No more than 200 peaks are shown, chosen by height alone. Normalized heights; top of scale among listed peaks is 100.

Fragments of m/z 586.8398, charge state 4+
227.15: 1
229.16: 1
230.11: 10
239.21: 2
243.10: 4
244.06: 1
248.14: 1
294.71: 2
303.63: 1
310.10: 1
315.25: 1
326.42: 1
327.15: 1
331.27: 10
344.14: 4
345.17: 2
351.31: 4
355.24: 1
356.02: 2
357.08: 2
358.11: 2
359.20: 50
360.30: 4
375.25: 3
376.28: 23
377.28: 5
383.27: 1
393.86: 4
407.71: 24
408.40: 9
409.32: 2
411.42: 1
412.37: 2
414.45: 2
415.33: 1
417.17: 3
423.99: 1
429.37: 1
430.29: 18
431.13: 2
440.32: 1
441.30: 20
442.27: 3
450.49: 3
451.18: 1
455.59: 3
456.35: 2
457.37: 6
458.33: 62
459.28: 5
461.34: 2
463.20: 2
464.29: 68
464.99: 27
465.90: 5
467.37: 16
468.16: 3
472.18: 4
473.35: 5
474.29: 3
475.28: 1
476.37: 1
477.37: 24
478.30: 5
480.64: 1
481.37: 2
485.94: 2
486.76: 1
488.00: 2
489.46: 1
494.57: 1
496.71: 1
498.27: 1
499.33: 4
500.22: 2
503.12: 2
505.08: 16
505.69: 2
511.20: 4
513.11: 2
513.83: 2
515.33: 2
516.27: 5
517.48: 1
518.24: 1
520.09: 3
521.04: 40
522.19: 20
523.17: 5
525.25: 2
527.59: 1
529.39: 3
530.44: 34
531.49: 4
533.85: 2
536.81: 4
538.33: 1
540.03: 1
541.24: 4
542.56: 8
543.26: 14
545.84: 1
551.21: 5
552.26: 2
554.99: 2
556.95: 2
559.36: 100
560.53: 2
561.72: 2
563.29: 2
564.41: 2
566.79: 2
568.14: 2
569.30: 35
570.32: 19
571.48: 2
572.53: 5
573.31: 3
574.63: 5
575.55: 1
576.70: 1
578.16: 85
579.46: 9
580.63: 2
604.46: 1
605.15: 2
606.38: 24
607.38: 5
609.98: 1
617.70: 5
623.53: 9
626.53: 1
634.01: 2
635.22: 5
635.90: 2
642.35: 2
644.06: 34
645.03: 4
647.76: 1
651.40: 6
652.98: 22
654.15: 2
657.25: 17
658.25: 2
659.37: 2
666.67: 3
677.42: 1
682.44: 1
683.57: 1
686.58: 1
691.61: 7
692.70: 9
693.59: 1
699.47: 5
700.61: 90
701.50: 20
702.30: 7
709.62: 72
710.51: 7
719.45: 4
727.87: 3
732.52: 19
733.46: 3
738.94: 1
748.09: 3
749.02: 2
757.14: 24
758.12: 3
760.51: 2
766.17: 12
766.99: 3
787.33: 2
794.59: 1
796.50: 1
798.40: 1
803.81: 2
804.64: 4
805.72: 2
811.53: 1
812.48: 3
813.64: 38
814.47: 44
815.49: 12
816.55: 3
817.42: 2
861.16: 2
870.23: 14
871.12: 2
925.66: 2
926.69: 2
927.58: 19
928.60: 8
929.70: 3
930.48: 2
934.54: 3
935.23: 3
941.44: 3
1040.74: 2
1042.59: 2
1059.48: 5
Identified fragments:
376.28 y1
477.37 y2
606.38 y3
719.45 y4
652.98 y9^2
709.62 y10^2
766.17 y11^2
359.20 b1
458.33 b2
814.47 b5
927.58 b6
464.29 b6^2
521.04 b7^2
813.64 b12^2
870.23 b13^2
579.46 y8-H2O^2
644.06 y9-H2O^2
700.61 y10-H2O^2
569.30 b3-H2O
331.27 a1
430.29 a2
559.36 a3
757.14 b11^2 or y11-H2O^2
377.28 y1 M+1
459.28 b2 M+1
478.30 y2 M+1
607.38 y3 M+1
928.60 b6 M+1
Proposed peptide: (+229.16)-EVENLILENTQLLETK(+229.16)
Posterior probability: 0.99
Molecular formula: C98[13C]8H180N22[15N]2O34
Calculated monoisotopic mass: 2343.3303 Da
Precursor mass error: -0.1 ppm
Protein match: C-Jun-amino-terminal kinase-interacting protein 4 (SPAG9, O60271)
Organism: Homo sapiens
Neutral mass: 2343.330 Da
Residues the ladder does not order: E3-L5, E8-L12

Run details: The specimen is from Homo sapiens. Recorded for this sample: fraction: 2. The sample was digested using trypsin. Fragment spectra were generated by CID and measured on Orbitrap Fusion Lumos. Expect fragment mass errors of up to 0.5 m/z.